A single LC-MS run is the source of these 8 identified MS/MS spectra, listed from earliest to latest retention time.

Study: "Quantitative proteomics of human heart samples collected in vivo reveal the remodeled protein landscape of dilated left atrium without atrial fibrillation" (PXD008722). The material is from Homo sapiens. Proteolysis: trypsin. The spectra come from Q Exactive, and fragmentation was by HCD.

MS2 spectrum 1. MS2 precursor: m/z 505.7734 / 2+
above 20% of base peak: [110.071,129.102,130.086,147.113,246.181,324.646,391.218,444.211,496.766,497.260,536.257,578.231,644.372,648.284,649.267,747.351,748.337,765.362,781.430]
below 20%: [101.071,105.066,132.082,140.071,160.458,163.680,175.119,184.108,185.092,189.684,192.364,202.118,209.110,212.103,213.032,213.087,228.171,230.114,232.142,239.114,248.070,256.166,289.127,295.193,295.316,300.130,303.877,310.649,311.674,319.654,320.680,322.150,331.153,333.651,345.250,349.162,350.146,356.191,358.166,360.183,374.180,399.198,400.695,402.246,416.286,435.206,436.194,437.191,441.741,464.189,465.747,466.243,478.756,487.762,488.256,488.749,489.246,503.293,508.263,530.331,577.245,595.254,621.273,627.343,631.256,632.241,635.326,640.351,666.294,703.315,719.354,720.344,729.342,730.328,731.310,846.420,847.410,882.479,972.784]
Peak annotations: [(147.113, "y1"), (246.181, "y2"), (345.250, "y3"), (416.286, "y4"), (530.331, "y5"), (644.372, "y6"), (781.430, "y7"), (391.218, "y7++"), (882.479, "y8"), (441.741, "y8++"), (230.114, "b2"), (595.254, "b5"), (666.294, "b6"), (333.651, "b6++"), (765.362, "b7"), (129.102, "y1-H2O"), (130.086, "y1-NH3"), (228.171, "y2-H2O"), (627.343, "y6-NH3"), (212.103, "b2-H2O"), (213.087, "b2-NH3"), (349.162, "b3-H2O"), (350.146, "b3-NH3"), (464.189, "b4-NH3"), (577.245, "b5-H2O"), (578.231, "b5-NH3"), (289.127, "b5-H2O++"), (648.284, "b6-H2O"), (649.267, "b6-NH3"), (324.646, "b6-H2O++"), (747.351, "b7-H2O"), (748.337, "b7-NH3"), (374.180, "b7-H2O++"), (846.420, "b8-H2O"), (847.410, "b8-NH3"), (101.071, "a1"), (202.118, "a2"), (496.766, "prec-H2O++"), (497.260, "prec-NH3++"), (239.114, "internal-TH"), (300.130, "internal-NNA"), (399.198, "internal-NNAV"), (437.191, "internal-HNNA"), (110.071, "immonium H")]
Proposed sequence: QTHNNAVVK (confident)
Molecular formula: C42H71N15O14
From protein: Hexokinase-1 (HK1, P19367)
Order not shown by the fragments: none

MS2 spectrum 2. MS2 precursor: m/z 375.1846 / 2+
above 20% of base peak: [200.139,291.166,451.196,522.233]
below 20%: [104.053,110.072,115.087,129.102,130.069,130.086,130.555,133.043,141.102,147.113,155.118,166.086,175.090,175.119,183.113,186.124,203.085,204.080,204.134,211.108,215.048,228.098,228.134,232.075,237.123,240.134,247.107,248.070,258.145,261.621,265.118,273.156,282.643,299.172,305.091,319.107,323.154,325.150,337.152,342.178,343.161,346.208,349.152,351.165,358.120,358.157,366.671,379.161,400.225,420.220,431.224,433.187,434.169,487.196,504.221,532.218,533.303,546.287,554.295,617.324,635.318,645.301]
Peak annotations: [(147.113, "y1"), (204.134, "y2"), (291.166, "y3"), (451.196, "y4"), (522.233, "y5"), (261.621, "y5++"), (635.318, "y6"), (228.134, "b2"), (299.172, "b3"), (129.102, "y1-H2O"), (130.086, "y1-NH3"), (186.124, "y2-H2O"), (273.156, "y3-H2O"), (433.187, "y4-H2O"), (434.169, "y4-NH3"), (504.221, "y5-H2O"), (211.108, "b2-NH3"), (200.139, "a2"), (366.671, "prec-NH3++"), (204.080, "internal-AC(cam)-CO"), (232.075, "internal-AC(cam)"), (248.070, "internal-C(cam)S"), (305.091, "internal-C(cam)SG"), (319.107, "internal-AC(cam)S"), (133.043, "immonium C(cam)")]
Proposed sequence: NIAC(cam)SGK (confident)
Molecular formula: C29H52N10O11S
From protein: Glycogen phosphorylase, brain form (PYGB, P11216)
Order not shown by the fragments: none

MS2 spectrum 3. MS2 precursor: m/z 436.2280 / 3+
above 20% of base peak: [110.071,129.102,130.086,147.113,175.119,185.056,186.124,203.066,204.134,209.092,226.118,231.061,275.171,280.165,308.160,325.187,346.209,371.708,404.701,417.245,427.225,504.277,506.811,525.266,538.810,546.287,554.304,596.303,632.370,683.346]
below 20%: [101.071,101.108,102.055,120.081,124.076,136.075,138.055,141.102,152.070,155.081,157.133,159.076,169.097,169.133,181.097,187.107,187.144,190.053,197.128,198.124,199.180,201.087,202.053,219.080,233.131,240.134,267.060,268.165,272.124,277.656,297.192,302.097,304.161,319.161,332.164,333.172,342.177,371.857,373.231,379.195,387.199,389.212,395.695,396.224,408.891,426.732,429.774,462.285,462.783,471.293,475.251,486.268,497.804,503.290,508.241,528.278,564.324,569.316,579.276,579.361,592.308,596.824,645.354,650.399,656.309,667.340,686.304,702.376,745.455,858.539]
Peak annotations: [(147.113, "y1"), (319.161, "y3"), (504.277, "y5"), (632.370, "y6"), (745.455, "y7"), (373.231, "y7++"), (858.539, "y8"), (429.774, "y8++"), (503.290, "y9++"), (538.810, "y10++"), (231.061, "b2"), (302.097, "b3"), (129.102, "y1-H2O"), (130.086, "y1-NH3"), (486.268, "y5-H2O"), (471.293, "y9-CH4SO++"), (506.811, "y10-CH4SO++"), (203.066, "a2"), (101.108, "immonium K")]
Proposed sequence: DDAM(ox)LLKGKGDK (probable)
Molecular formula: C54H95N15O20S
From protein: 60 kDa heat shock protein, mitochondrial (HSPD1, P10809)
Order not shown by the fragments: G8-K9, G10-D11

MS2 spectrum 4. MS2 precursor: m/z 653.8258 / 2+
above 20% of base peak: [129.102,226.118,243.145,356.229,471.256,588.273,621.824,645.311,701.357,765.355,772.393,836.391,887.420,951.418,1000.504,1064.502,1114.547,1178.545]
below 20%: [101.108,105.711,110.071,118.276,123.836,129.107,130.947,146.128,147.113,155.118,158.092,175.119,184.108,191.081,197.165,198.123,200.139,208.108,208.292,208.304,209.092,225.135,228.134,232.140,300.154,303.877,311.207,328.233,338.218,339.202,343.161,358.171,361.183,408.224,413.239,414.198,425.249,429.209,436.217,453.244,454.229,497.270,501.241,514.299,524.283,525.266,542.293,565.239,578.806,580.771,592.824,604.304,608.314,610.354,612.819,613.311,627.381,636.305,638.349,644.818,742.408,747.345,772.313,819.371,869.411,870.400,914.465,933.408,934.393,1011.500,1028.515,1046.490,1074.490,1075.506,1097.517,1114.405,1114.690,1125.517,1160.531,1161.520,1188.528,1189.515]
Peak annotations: [(175.119, "y1"), (232.140, "y2"), (361.183, "y3"), (565.239, "y5"), (765.355, "y7"), (836.391, "y8"), (951.418, "y9"), (1064.502, "y10"), (1178.545, "y11"), (243.145, "b2"), (356.229, "b3"), (471.256, "b4"), (542.293, "b5"), (742.408, "b7"), (1075.506, "b10"), (158.092, "y1-NH3"), (501.241, "y5-CH4SO"), (588.273, "y6-CH4SO"), (701.357, "y7-CH4SO"), (747.345, "y7-H2O"), (772.393, "y8-CH4SO"), (819.371, "y8-NH3"), (887.420, "y9-CH4SO"), (933.408, "y9-H2O"), (934.393, "y9-NH3"), (1000.504, "y10-CH4SO"), (1046.490, "y10-H2O"), (1114.547, "y11-CH4SO"), (1160.531, "y11-H2O"), (1161.520, "y11-NH3"), (580.771, "y11-H2O++"), (225.135, "b2-H2O"), (226.118, "b2-NH3"), (338.218, "b3-H2O"), (339.202, "b3-NH3"), (453.244, "b4-H2O"), (454.229, "b4-NH3"), (524.283, "b5-H2O"), (525.266, "b5-NH3"), (638.349, "b6-NH3"), (101.108, "a1"), (328.233, "a3"), (514.299, "a5"), (621.824, "prec-CH4SO++"), (644.818, "prec-H2O++"), (645.311, "prec-NH3++"), (200.139, "internal-NI-CO"), (228.134, "internal-NI"), (300.154, "internal-IDA"), (343.161, "internal-NID"), (413.239, "internal-IDAL"), (414.198, "internal-NIDA")]
Proposed sequence: KNIDALSGM(ox)EGR (confident)
Molecular formula: C52H91N17O20S
From protein: Troponin I, cardiac muscle (TNNI3, P19429)
Order not shown by the fragments: L6-S7, G8-M9

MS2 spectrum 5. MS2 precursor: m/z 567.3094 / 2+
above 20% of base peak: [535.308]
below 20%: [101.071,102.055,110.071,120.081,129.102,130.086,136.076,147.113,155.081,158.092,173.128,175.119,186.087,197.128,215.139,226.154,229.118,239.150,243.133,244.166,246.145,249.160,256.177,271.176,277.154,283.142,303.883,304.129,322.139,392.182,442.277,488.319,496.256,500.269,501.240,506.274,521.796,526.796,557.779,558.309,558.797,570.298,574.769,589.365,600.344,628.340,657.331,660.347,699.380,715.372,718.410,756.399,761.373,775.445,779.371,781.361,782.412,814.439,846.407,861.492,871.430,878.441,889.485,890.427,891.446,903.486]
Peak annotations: [(175.119, "y1"), (506.274, "y4"), (779.371, "y7"), (878.441, "y8"), (256.177, "b2"), (442.277, "b4"), (628.340, "b6"), (699.380, "b7"), (846.407, "b8"), (158.092, "y1-NH3"), (271.176, "y2-NH3"), (715.372, "y7-CH4SO"), (814.439, "y8-CH4SO"), (239.150, "b2-NH3"), (782.412, "b8-CH4SO"), (600.344, "a6"), (535.308, "prec-CH4SO++"), (558.797, "prec-NH3++")]
Proposed sequence: VRVSADAM(ox)LR (confident)
Molecular formula: C46H84N16O15S
From protein: Troponin I, slow skeletal muscle (TNNI1, P19237)
Order not shown by the fragments: V1-R2, A5-D6

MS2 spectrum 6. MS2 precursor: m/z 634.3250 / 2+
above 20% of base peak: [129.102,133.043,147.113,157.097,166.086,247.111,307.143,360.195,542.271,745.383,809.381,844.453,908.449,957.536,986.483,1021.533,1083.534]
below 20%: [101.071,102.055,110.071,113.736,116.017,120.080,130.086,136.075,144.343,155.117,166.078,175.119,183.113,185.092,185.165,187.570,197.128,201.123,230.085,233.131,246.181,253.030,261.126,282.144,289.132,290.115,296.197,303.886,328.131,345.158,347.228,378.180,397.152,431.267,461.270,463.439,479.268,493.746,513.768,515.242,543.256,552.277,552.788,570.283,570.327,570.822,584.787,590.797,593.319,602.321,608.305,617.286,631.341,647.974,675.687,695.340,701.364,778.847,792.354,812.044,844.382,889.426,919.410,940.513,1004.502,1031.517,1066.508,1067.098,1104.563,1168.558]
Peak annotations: [(147.113, "y1"), (246.181, "y2"), (347.228, "y3"), (461.270, "y4"), (608.305, "y5"), (695.340, "y6"), (809.381, "y7"), (908.449, "y8"), (1021.533, "y9"), (1168.558, "y10"), (584.787, "y10++"), (247.111, "b2"), (360.195, "b3"), (129.102, "y1-H2O"), (130.086, "y1-NH3"), (631.341, "y6-CH4SO"), (745.383, "y7-CH4SO"), (792.354, "y7-NH3"), (844.453, "y8-CH4SO"), (957.536, "y9-CH4SO"), (1004.502, "y9-NH3"), (1104.563, "y10-CH4SO"), (552.788, "y10-CH4SO++"), (183.113, "b2-CH4SO"), (296.197, "b3-CH4SO"), (602.321, "prec-CH4SO++")]
Proposed sequence: VM(ox)LVNSM(ox)NTVK (confident)
Molecular formula: C52H94N14O18S2
From protein: Vinculin (VCL, P18206)
Order not shown by the fragments: none

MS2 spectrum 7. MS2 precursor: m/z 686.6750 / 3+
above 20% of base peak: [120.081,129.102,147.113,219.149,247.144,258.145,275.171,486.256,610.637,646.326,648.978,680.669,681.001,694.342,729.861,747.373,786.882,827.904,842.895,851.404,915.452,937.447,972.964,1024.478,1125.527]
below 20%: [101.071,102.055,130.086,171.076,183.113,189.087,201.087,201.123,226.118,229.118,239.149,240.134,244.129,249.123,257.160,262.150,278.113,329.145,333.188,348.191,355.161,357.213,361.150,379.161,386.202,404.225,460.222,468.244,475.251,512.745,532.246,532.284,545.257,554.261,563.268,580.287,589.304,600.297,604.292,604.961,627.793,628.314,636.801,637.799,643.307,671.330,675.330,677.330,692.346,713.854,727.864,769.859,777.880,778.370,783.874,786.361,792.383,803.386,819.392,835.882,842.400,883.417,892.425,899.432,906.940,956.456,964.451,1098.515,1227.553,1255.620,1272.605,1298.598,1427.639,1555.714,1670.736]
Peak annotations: [(147.113, "y1"), (275.171, "y2"), (475.251, "y4"), (604.292, "y5"), (675.330, "y6"), (803.386, "y7"), (580.287, "y10++"), (637.799, "y11++"), (694.342, "y12++"), (729.861, "y13++"), (786.882, "y14++"), (851.404, "y15++"), (915.452, "y16++"), (610.637, "y16+++"), (972.964, "y17++"), (648.978, "y17+++"), (229.118, "b2"), (357.213, "b3"), (486.256, "b4"), (600.297, "b5"), (671.330, "b6"), (1255.620, "b11"), (628.314, "b11++"), (692.346, "b12++"), (727.864, "b13++"), (792.383, "b14++"), (827.904, "b15++"), (892.425, "b16++"), (956.456, "b17++"), (129.102, "y1-H2O"), (130.086, "y1-NH3"), (257.160, "y2-H2O"), (258.145, "y2-NH3"), (386.202, "y3-H2O"), (786.361, "y7-NH3"), (777.880, "y14-H2O++"), (778.370, "y14-NH3++"), (842.400, "y15-H2O++"), (842.895, "y15-NH3++"), (906.940, "y16-NH3++"), (964.451, "y17-NH3++"), (468.244, "b4-H2O"), (783.874, "b14-NH3++"), (819.392, "b15-NH3++"), (883.417, "b16-H2O++"), (201.123, "a2"), (680.669, "prec-H2O+++"), (681.001, "prec-NH3+++"), (201.087, "internal-AE"), (244.129, "internal-DK"), (329.145, "internal-AEQ"), (101.071, "immonium Q"), (102.055, "immonium E")]
Proposed sequence: LDKENALDRAEQAEAEQK (confident)
Molecular formula: C84H140N26O34
From protein: Tropomyosin alpha-3 chain (TPM3, P06753)
Order not shown by the fragments: R9-E11

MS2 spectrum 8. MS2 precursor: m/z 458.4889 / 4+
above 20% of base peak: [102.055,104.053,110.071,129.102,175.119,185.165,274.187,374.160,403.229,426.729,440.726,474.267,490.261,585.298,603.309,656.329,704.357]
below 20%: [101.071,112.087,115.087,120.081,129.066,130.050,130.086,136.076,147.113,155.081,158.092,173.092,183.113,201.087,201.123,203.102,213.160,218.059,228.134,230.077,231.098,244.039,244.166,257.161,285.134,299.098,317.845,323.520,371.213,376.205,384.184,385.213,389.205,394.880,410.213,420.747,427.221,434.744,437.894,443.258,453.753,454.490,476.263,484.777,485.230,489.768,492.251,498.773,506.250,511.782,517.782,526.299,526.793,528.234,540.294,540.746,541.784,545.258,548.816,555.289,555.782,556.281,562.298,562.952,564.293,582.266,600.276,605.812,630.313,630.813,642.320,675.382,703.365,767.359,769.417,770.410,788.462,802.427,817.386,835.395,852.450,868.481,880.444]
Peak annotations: [(175.119, "y1"), (274.187, "y2"), (403.229, "y3"), (474.267, "y4"), (603.309, "y5"), (704.357, "y6"), (835.395, "y7"), (218.059, "b2"), (374.160, "b3"), (528.234, "b5"), (656.329, "b6"), (769.417, "b7"), (385.213, "b7++"), (868.481, "b8"), (434.744, "b8++"), (498.773, "b9++"), (564.293, "b10++"), (410.213, "b11+++"), (158.092, "y1-NH3"), (257.161, "y2-NH3"), (585.298, "y5-H2O"), (817.386, "y7-H2O"), (376.205, "b7-H2O++"), (489.768, "b9-H2O++"), (490.261, "b9-NH3++"), (555.289, "b10-H2O++"), (555.782, "b10-NH3++"), (605.812, "b11-H2O++"), (155.081, "internal-PG"), (173.092, "internal-EA-CO"), (185.165, "internal-IV-CO"), (201.087, "internal-EA"), (203.102, "internal-TE-CO"), (213.160, "internal-IV"), (228.134, "internal-VQ"), (231.098, "internal-TE"), (101.071, "immonium Q"), (102.055, "immonium E"), (104.053, "immonium M"), (112.087, "immonium R-NH3"), (556.281, "b10-NH3++ isotope")]
Proposed sequence: GC(cam)RPGKIVQMTEAEVR (confident)
Molecular formula: C75H131N25O24S2
From protein: Serine/threonine-protein phosphatase PP1-beta catalytic subunit (PPP1CB, P62140)
Order not shown by the fragments: G1-C2, P4-G5